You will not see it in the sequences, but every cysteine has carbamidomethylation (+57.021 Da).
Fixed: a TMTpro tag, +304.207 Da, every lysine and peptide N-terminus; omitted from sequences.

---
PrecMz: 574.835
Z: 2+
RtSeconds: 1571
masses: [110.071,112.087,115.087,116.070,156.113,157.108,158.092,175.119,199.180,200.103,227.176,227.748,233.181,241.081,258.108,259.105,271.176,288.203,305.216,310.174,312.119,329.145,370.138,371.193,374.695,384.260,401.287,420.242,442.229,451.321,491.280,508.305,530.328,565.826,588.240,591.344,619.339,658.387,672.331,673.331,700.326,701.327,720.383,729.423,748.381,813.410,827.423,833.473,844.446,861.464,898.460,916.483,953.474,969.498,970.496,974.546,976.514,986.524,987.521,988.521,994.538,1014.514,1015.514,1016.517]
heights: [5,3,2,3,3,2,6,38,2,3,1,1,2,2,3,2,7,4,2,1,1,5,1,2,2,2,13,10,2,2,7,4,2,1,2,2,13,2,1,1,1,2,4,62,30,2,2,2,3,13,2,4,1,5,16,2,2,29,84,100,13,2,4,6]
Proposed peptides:
1) DAQELLR | 55%
2) DAQEIIR | 35%
Assigned peaks, taking the likeliest candidate:
- y6, 729.423
- y1, 175.119
- b4, 748.381
- y3, 401.287
- b5, 861.464
- b3, 619.339
- b1, 420.242
- y2-NH3, 271.176
- b2, 491.280
- y1-NH3, 158.092
- int(AQE), 329.145
- a4, 720.383
- y2, 288.203
- immonium R-NH3, 112.087
- y3-NH3, 384.260
- y4, 530.328
- int(AQEL), 442.229
- y5, 658.387
- b6, 974.546
- intact tag, 305.216
- int(QEL), 371.193
- a5, 833.473
- a3, 591.344
- y1-H2O, 157.108
- prec-H2O²⁺, 565.826

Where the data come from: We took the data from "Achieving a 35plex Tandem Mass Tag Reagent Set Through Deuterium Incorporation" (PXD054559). Species of origin: Homo sapiens. Experimental condition: material: cells. Proteins were proteolysed with trypsin. Precursors were fragmented using HCD.